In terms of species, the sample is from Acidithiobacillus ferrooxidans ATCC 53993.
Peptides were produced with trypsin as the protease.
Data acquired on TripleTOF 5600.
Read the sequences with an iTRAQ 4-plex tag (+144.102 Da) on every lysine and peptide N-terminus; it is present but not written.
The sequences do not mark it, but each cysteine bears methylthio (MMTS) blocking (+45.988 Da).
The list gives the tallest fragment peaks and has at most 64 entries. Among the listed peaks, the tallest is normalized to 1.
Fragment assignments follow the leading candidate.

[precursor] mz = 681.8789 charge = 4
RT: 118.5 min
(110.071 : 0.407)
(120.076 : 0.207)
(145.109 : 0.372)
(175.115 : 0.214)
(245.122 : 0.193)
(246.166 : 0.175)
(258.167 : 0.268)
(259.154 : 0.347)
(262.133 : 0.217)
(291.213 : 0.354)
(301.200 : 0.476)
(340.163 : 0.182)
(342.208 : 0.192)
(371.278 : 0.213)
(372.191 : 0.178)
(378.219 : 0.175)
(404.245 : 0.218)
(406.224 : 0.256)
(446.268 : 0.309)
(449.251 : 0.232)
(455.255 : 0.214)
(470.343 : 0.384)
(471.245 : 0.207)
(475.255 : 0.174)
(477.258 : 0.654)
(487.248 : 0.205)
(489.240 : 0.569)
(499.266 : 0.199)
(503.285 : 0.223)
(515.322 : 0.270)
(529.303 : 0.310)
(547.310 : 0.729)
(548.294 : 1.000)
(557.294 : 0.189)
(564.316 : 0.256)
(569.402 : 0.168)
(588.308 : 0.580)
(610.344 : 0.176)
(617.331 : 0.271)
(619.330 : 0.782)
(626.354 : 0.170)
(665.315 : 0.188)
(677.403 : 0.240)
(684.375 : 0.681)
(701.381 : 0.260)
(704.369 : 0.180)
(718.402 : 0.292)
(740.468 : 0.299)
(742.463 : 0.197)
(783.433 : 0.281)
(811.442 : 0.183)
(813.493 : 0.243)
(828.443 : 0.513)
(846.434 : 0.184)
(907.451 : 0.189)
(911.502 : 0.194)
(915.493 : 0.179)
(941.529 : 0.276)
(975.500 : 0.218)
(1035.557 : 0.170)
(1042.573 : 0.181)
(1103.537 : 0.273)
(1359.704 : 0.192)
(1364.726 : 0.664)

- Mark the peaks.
  548.294,b4+
619.330,b5+
547.310,y5+
684.375,y6+
1364.726,y12+
477.258,b3+
828.443,b7-H2O+
110.071,immonium H
145.109,whole tag
259.154,b1+
529.303,y5-H2O+
446.268,y4+
718.402,b6+
783.433,y7+
701.381,b6-NH3+
406.224,b2+
975.500,b8+
911.502,y8+
245.122,y2-NH3+
378.219,a2+

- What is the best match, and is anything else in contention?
  NFAAAVQEIKPLNEQVHTALSR
Match probability: 99%
Alternatives: none

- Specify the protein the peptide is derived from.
  DUF4168 domain-containing protein (DN052_10400, A0A2W1KGF0), residues 70 to 91.